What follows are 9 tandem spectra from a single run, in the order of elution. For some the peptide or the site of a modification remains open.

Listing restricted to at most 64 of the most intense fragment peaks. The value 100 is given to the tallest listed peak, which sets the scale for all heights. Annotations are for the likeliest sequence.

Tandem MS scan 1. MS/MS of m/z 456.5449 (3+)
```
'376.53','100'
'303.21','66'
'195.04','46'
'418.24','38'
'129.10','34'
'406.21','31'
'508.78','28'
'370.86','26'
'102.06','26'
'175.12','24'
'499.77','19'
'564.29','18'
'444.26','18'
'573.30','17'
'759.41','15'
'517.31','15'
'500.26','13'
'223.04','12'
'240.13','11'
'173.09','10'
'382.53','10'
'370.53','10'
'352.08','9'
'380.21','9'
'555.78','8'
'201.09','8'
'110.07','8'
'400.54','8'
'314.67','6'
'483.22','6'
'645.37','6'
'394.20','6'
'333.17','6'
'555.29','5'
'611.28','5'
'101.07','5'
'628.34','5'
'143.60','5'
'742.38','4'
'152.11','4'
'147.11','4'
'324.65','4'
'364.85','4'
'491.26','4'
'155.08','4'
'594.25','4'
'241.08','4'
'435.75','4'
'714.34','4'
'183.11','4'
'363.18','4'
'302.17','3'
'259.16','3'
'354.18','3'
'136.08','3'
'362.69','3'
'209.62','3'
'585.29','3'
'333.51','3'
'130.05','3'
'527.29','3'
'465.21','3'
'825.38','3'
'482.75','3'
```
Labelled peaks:
y(1) +R: 175.12
y(2) +K: 303.21
y(2) 2+: 152.11
y(3) +D: 418.24
y(3) 2+: 209.62
y(4) +V: 517.31
y(4) 2+: 259.16
y(5) +Q: 645.37
y(6) +N: 759.41
y(6) 2+: 380.21
y(7) 2+ +K: 444.26
y(8) 2+ +E: 508.78
y(9) 2+ +E: 573.30
y(9) 3+: 382.53
y(10) 3+ +A: 406.21
b(2) +C[+47.9847]A: 223.04
b(3) +E: 352.08
y(2)-NH3 2+: 143.60
y(5)-NH3: 628.34
y(5)-NH3 2+: 314.67
y(6)-NH3: 742.38
y(7)-NH3 2+: 435.75
y(8)-H2O 2+: 499.77
y(8)-NH3 2+: 500.26
y(9)-H2O 2+: 564.29
a(2): 195.04
AE-CO internal: 173.09
AE internal: 201.09
immonium Q: 101.07
immonium E: 102.06
Proposed peptide: C[+47.9847]AEEKNQVDKR
Probability correct: 85%
Alternatives: other (prob. 15%)
Molecular formula: C52H90N18O23S | Precursor error: -1.3 ppm | Explained intensity: 61% | Organism: Mus musculus | Measured neutral mass: 1366.613 Da

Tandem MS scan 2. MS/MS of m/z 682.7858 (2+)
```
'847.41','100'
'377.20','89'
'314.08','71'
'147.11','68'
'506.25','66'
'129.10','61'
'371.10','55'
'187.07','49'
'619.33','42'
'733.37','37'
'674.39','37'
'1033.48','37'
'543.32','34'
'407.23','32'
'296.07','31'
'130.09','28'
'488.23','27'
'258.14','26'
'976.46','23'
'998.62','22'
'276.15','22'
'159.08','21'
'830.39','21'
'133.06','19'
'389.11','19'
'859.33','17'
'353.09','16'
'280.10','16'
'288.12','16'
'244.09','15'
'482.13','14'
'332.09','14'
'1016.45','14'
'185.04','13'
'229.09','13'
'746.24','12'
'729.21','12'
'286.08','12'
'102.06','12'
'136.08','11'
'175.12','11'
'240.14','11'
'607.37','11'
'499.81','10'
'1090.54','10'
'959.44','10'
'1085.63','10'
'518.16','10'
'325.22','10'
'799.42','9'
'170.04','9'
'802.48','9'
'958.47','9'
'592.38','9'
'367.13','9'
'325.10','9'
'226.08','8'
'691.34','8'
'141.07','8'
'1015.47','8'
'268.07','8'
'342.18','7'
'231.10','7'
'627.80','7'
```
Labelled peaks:
y(1) +K: 147.11
y(2) +E: 276.15
y(3) +T: 377.20
y(4) +E: 506.25
y(5) +L: 619.33
y(6) +N: 733.37
y(7) +N: 847.41
y(8) +E: 976.46
y(9) +G: 1033.48
b(3) +C[+39.9949]ST: 332.09
b(4) +G: 389.11
b(5) +E: 518.16
b(7) +NN: 746.24
b(8) +L: 859.33
y(1)-H2O: 129.10
y(1)-NH3: 130.09
y(2)-H2O: 258.14
y(4)-H2O: 488.23
y(7)-NH3: 830.39
y(8)-NH3: 959.44
y(9)-H2O: 1015.47
y(9)-NH3: 1016.45
b(3)-H2O: 314.08
b(4)-H2O: 371.10
b(7)-NH3: 729.21
TG-H2O internal: 141.07
TG internal: 159.08
GE internal: 187.07
EN-H2O internal: 226.08
NN internal: 229.09
ET internal: 231.10
EN internal: 244.09
TGE internal: 288.12
NNL internal: 342.18
immonium E: 102.06
Proposed peptide: C[+39.9949]STGENNLETEK
Probability correct: 70%
Alternatives: other (prob. 30%)
Measured neutral mass: 1363.557 Da

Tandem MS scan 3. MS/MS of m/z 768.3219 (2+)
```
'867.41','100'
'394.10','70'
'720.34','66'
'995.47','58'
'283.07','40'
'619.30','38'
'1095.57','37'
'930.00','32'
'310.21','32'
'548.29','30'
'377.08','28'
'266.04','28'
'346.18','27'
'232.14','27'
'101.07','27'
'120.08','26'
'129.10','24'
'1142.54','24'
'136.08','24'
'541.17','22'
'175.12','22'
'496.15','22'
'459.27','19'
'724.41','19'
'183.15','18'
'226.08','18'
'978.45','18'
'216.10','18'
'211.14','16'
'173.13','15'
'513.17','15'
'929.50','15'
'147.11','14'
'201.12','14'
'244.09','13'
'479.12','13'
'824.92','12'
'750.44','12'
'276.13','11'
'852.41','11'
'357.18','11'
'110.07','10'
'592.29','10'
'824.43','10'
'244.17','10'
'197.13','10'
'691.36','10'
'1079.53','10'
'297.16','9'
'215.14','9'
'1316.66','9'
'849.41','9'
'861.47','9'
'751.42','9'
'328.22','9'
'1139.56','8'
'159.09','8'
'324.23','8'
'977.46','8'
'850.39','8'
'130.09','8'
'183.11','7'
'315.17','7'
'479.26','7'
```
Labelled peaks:
y(1) +R: 175.12
y(2) +G: 232.14
y(3) +N: 346.18
y(4) +L: 459.27
y(5) +C[+57.0215]: 619.30
y(6) +T: 720.34
y(7) +F: 867.41
y(8) +Q: 995.47
y(9) +F: 1142.54
b(2) +C[+47.9847]N: 266.04
b(3) +Q: 394.10
b(4) +F: 541.17
y(7)-H2O: 849.41
y(7)-NH3: 850.39
y(8)-H2O: 977.46
y(8)-NH3: 978.45
b(3)-NH3: 377.08
a(4): 513.17
QF internal: 276.13
immonium Q: 101.07
immonium F: 120.08
Proposed peptide: C[+47.9847]NQFQFTC[+57.0215]LNGR
Probability correct: 85%
Alternatives: other (prob. 15%)
Molecular formula: C62H94N20O22S2 | Precursor error: -0.0 ppm | Explained intensity: 51% | Organism: Mus musculus | Measured neutral mass: 1534.629 Da

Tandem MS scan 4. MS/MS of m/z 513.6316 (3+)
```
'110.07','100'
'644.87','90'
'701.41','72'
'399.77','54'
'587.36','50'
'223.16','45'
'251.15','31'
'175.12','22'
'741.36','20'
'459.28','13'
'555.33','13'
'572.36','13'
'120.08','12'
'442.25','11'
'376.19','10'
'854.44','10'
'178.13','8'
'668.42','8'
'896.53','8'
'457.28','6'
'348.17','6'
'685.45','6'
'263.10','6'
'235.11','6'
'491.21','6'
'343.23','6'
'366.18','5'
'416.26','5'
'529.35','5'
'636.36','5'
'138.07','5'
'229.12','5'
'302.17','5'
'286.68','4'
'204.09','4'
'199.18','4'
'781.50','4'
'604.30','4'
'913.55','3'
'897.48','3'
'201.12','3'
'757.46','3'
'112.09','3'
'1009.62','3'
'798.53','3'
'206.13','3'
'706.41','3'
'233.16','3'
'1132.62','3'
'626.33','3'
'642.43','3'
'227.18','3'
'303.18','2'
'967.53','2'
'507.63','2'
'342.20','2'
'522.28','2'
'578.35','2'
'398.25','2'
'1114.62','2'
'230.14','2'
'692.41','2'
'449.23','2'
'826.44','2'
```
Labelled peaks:
y(1) +R: 175.12
y(4) +ALG: 416.26
y(5) +R: 572.36
y(5) 2+: 286.68
y(6) +L: 685.45
y(6) 2+: 343.23
y(7) +L: 798.53
y(7) 2+: 399.77
b(7): 741.36
b(8) +L: 854.44
b(9) +L: 967.53
y(4)-H2O: 398.25
y(5)-NH3: 555.33
y(6)-NH3: 668.42
y(7)-NH3: 781.50
a(8): 826.44
prec-H2O 3+: 507.63
immonium R-NH3: 112.09
Proposed peptide: [+27.9949]-SSGPVERLLRALGR
Probability correct: 35%
Alternatives: other (prob. 65%)
Measured neutral mass: 1537.873 Da

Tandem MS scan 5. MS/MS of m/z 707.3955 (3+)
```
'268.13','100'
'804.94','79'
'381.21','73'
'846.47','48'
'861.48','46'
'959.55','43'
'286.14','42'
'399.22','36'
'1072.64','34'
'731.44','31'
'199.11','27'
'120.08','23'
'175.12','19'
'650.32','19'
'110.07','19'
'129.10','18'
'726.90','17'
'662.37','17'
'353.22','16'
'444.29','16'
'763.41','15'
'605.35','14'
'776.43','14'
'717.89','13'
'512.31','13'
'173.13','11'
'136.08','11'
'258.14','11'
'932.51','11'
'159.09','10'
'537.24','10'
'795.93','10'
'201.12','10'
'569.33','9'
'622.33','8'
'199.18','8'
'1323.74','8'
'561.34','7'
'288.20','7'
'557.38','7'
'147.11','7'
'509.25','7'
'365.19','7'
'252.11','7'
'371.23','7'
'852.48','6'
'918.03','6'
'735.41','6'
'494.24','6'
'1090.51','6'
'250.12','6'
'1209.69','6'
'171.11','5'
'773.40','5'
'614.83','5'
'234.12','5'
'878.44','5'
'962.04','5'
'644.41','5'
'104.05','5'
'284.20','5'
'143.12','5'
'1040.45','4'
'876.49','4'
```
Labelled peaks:
y(1) +R: 175.12
y(2) +L: 288.20
y(4) +GV: 444.29
y(5) +L: 557.38
y(6) +S: 644.41
y(7) +S: 731.44
y(8) +D: 846.47
y(9) +I: 959.55
y(10) +L: 1072.64
y(11) +H: 1209.69
y(11) 2+: 605.35
y(13) +GG: 1323.74
y(13) 2+: 662.37
y(14) 2+ +E: 726.90
y(15) 2+ +V: 776.43
y(16) 2+ +G: 804.94
y(17) 2+ +I: 861.48
y(18) 2+ +L: 918.03
b(2) +[+27.9949]-VA: 199.11
b(3) +S: 286.14
b(4) +L: 399.22
b(5) +I: 512.31
b(6) +G: 569.33
y(14)-H2O 2+: 717.89
y(16)-H2O 2+: 795.93
y(17)-H2O 2+: 852.48
b(3)-H2O: 268.13
b(4)-H2O: 381.21
b(16)-H2O 2+: 773.40
a(2): 171.11
a(3): 258.14
a(4): 371.23
SL-CO internal: 173.13
SL internal: 201.12
GGH internal: 252.11
LIG internal: 284.20
GGHL internal: 365.19
immonium H: 110.07
Proposed peptide: [+27.9949]-VASLIGVEGGHLIDSSLGVLR
Probability correct: 90%
Molecular formula: C93H158N26O30 | Precursor error: +0.4 ppm | Explained intensity: 78% | Organism: Mus musculus | Measured neutral mass: 2119.165 Da

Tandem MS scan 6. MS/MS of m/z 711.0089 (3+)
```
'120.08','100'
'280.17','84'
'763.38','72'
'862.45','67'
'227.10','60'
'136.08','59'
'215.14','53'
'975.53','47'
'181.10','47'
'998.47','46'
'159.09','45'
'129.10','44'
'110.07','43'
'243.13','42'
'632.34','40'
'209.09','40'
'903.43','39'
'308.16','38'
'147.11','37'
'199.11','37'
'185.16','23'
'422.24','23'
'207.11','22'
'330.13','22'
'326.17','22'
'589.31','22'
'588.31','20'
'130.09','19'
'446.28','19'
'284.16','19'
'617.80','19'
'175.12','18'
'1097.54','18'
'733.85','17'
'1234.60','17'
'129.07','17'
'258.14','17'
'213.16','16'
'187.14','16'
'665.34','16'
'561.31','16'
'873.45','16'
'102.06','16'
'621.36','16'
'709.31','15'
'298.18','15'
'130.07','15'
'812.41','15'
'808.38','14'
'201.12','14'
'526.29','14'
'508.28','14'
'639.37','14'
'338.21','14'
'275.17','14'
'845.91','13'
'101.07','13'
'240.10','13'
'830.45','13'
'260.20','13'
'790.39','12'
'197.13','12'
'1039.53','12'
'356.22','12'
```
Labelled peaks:
y(1) +K: 147.11
y(2) +Q: 275.17
y(3) +F: 422.24
y(5) +GW: 665.34
y(6) +F: 812.41
y(8) +GE: 998.47
y(9) +V: 1097.54
y(10) +H: 1234.60
y(10) 2+: 617.80
y(14) 2+: 845.91
y(15) 2+ +D: 903.43
b(2) +[+27.9949]-PT: 227.10
b(3) +V: 326.17
b(13) 2+: 733.85
y(1)-H2O: 129.10
y(1)-NH3: 130.09
y(2)-NH3: 258.14
b(2)-H2O: 209.09
b(3)-H2O: 308.16
a(2): 199.11
a(3): 298.18
VL-CO internal: 185.16
TV internal: 201.12
VL internal: 213.16
LE-CO internal: 215.14
LE internal: 243.13
VDD internal: 330.13
immonium Q: 101.07
immonium E: 102.06
immonium H: 110.07
immonium F: 120.08
immonium W: 159.09
Proposed peptide: [+27.9949]-PTVDDVLEHVGEFGWFQK
Probability correct: 85%
Alternatives: other (prob. 15%)
Molecular formula: C99H139N23O30 | Precursor error: -0.4 ppm | Explained intensity: 54% | Organism: Mus musculus | Measured neutral mass: 2130.005 Da

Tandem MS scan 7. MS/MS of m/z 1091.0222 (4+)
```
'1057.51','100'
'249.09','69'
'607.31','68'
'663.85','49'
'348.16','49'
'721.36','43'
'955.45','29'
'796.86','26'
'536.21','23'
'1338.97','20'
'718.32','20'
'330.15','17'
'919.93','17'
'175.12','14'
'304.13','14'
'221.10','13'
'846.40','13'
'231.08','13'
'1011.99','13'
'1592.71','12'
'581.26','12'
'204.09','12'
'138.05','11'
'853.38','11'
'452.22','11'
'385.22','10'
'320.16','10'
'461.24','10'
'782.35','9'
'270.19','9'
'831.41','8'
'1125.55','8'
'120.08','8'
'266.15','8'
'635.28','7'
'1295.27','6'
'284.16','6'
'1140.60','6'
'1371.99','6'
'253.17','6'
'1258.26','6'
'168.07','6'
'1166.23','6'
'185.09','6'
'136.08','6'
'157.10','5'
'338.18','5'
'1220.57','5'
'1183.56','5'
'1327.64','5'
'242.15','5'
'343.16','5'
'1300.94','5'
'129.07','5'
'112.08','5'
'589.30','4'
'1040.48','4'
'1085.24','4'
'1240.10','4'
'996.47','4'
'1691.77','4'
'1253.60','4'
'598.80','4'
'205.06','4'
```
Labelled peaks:
y(1) +R: 175.12
y(2) +Y: 338.18
y(3) +N: 452.22
y(4) +E: 581.26
y(5) +H: 718.32
y(6) +I: 831.41
y(8) +PE: 1057.51
y(9) 2+ +R: 607.31
y(10) 2+ +I: 663.85
y(11) 2+ +D: 721.36
y(12) +C[+47.9847]: 1592.71
y(12) 2+: 796.86
y(13) +V: 1691.77
y(13) 2+: 846.40
y(14) 2+ +F: 919.93
y(15) 2+ +A: 955.45
y(16) 2+ +L: 1011.99
y(18) 2+ +NL: 1125.55
y(30) 3+: 1258.26
y(31) 3+ +Q: 1300.94
b(2) +M[+15.9949]T: 249.09
b(3) +V: 348.16
b(4) +L: 461.24
b(5) +Q: 589.30
y(8)-NH3: 1040.48
y(9)-NH3 2+: 598.80
b(2)-CH4SO: 185.09
b(2)-H2O: 231.08
b(3)-CH4SO: 284.16
b(3)-H2O: 330.15
b(21)-NH3 2+: 1253.60
a(2): 221.10
a(3): 320.16
LQ internal: 242.15
IR internal: 270.19
LDN internal: 343.16
DIR internal: 385.22
C[+47.9847]DIR internal: 536.21
immonium F: 120.08
immonium Y: 136.08
Proposed peptide: M[+15.9949]TVLQNYFEQNRDEVLDNLLAFVC[+47.9847]DIRPEIHENYR
Probability correct: 90%
Molecular formula: C189H290N52O63S2 | Precursor error: +1.6 ppm | Explained intensity: 81% | Organism: Mus musculus | Measured neutral mass: 4360.060 Da

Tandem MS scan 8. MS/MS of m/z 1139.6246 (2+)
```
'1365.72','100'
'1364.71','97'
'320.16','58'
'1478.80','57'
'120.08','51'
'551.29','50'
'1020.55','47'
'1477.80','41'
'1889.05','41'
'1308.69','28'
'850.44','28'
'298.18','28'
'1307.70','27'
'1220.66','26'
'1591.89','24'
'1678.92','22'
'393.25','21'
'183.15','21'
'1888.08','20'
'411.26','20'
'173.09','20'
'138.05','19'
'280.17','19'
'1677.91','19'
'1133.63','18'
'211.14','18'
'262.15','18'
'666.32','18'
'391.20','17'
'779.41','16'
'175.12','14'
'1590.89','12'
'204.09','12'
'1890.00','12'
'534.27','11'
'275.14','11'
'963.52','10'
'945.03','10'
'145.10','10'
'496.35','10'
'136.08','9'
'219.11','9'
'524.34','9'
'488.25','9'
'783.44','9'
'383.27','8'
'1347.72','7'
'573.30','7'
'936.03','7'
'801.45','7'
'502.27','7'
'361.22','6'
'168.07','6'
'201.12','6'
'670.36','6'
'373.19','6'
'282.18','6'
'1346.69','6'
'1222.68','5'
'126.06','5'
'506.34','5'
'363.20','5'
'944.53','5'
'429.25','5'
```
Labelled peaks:
y(1) +R: 175.12
y(2) +S: 262.15
y(3) +V: 361.22
y(4) +W[+3.9949]: 551.29
y(5) +D: 666.32
y(6) +L: 779.41
y(7) +A: 850.44
y(8) +L: 963.52
y(9) +G: 1020.55
y(10) +L: 1133.63
y(11) +S: 1220.66
y(12) +S: 1307.70
y(13) +G: 1364.71
y(14) +L: 1477.80
y(15) +L: 1590.89
y(16) +S: 1677.91
y(18) 2+ +PL: 944.53
b(2) +TA: 173.09
b(3) +F: 320.16
b(4) +A: 391.20
b(5) +P: 488.25
b(8) +LSL: 801.45
y(4)-NH3: 534.27
y(13)-H2O: 1346.69
y(18)-NH3 2+: 936.03
b(4)-H2O: 373.19
b(7)-H2O: 670.36
b(8)-H2O: 783.44
a(2): 145.10
a(4): 363.20
PL-CO internal: 183.15
LS internal: 201.12
PL internal: 211.14
AF internal: 219.11
PLS-H2O internal: 280.17
APL internal: 282.18
PLS internal: 298.18
PLSL internal: 411.26
FAPL internal: 429.25
PLSLL internal: 524.34
immonium F: 120.08
y(18) 2+ M+1: 945.03
y(12) M+1: 1308.69
y(13) M+1: 1365.72
y(14) M+1: 1478.80
y(15) M+1: 1591.89
y(16) M+1: 1678.92
Proposed peptide: TAFAPLSLLGSSLGLALDW[+3.9949]VSR
Probability correct: 90%
Molecular formula: C104H168N26O31 | Precursor error: -1.0 ppm | Explained intensity: 84% | Organism: Mus musculus | Measured neutral mass: 2277.235 Da

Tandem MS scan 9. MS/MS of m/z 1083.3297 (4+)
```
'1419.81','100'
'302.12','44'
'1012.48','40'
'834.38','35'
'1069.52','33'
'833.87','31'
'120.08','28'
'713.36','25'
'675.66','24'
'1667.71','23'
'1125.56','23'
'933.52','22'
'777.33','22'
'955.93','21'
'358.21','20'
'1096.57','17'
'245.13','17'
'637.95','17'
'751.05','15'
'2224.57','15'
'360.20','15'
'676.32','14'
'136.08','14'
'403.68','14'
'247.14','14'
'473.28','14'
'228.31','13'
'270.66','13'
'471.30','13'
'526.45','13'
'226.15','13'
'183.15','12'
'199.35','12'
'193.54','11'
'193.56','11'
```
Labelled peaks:
y(3) +GQR: 360.20
y(4) +I: 473.28
y(8): 933.52
y(9) +Y: 1096.57
y(12) +PLL: 1419.81
b(2) +FP: 245.13
b(14) 2+: 777.33
b(15) 2+ +I: 833.87
b(17) 2+ +PF: 955.93
b(18) 2+ +L: 1012.48
b(20) 2+ +IL: 1125.56
IPF internal: 358.21
IPFL internal: 471.30
immonium F: 120.08
immonium Y: 136.08
Proposed peptide: FPYLC[+57.0215]QSHGGGAFMIPFLILLVFEGIPLLYLEFAIGQR picked at isotope +3
Probability correct: 90%
Molecular formula: C210H312N46O49S2 | Explained intensity: 52% | Organism: Mus musculus | Measured neutral mass: 4329.290 Da (M+3 peak)

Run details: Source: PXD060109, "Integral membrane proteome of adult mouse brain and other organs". Sample from Mus musculus. The sample: genotype: wild type; material: kidney; extract: integral membrane fraction (carbonate-extracted); time: adult. Proteolysis: trypsin.